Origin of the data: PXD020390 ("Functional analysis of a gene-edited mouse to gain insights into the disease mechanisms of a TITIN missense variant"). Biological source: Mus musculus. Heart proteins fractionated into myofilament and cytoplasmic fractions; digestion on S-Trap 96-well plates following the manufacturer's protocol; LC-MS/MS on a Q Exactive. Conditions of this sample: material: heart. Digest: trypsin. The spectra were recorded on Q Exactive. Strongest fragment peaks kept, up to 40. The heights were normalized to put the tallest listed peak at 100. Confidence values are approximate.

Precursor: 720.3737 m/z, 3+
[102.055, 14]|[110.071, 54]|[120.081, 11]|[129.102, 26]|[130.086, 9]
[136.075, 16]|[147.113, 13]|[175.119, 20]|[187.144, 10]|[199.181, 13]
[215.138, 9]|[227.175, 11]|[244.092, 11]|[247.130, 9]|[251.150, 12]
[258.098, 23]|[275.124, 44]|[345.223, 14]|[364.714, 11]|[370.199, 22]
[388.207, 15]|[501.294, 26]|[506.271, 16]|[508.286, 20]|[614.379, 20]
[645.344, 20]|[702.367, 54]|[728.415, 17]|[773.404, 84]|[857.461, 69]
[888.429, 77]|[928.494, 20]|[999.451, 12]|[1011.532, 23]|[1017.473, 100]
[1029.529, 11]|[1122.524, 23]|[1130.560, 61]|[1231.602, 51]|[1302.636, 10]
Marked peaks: 102.06 E immonium; 110.07 H immonium; 136.08 Y immonium; 175.12 y1; 187.14 int. TL-CO; 199.18 int. LI-CO; 215.14 int. TL; 227.18 int. LI; 244.09 int. NE; 247.13 a2; 251.15 b4 2+; 275.12 b2; 345.22 y3; 364.71 b6 2+; 370.20 b3-H2O; 388.21 b3; 501.29 b4; 506.27 b9-H2O 2+; 508.29 y4; 614.38 b5; 645.34 y5; 702.37 y6; 728.42 b6; 773.40 y7; 857.46 b7; 888.43 y8; 928.49 b8; 999.45 y9-H2O; 1017.47 y9; 1130.56 y10; 1231.60 y11; 1302.64 y12
Proposed sequence: HHLIINEATLEDAGHYAVR
How sure: 0.99
Modified residues: none; Chemical formula: C95H147N29O29; Calculated mass: 2158.0919 Da; Precursor mass error: +3.4 ppm; Share of listed intensity explained: 87%; Cleavages seen: 16 of 18; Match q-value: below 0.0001; Source protein: Myosin-binding protein C, cardiac-type (Mybpc3, O70468); Protein positions: 506-524; Organism: Mus musculus; Observed mass: 2158.099 Da